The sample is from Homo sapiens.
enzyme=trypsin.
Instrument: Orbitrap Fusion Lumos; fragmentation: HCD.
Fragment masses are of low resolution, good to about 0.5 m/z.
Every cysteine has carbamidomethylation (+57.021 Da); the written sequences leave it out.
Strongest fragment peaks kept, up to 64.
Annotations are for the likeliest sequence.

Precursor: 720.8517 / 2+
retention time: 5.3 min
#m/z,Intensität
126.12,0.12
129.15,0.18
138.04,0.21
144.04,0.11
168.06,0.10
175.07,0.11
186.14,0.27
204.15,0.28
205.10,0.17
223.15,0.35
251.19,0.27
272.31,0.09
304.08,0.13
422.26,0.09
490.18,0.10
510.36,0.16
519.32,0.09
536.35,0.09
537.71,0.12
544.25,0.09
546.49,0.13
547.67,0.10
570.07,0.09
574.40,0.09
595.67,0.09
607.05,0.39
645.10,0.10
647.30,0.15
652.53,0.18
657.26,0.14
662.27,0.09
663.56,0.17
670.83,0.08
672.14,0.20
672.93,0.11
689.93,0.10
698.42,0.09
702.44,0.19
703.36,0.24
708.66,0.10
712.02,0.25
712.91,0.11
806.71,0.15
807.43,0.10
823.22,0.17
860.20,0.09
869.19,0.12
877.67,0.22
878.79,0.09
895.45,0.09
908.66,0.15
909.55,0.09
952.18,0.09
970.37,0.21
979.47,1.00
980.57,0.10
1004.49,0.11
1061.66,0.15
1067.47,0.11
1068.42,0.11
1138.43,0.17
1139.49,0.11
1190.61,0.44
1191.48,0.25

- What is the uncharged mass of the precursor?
  By the relation M = (m/z − 1.00728) × 2, M is 1439.689 Da.

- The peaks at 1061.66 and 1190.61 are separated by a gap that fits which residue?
  The match is glutamate (E): gap 128.95, residue mass 129.04.

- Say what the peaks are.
  272.31: y2 +RP, 546.49: y4 +HH, 1004.49: y8, 1061.66: y9 +G, 1190.61: y10 +E, 652.53: y11++ +I, 251.19: b2 +HI, 895.45: b8, 223.15: a2, 712.02: p-H2O++, 1191.48: y10 isotope

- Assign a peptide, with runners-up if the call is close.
  HIEGETEVHHRP, 0.99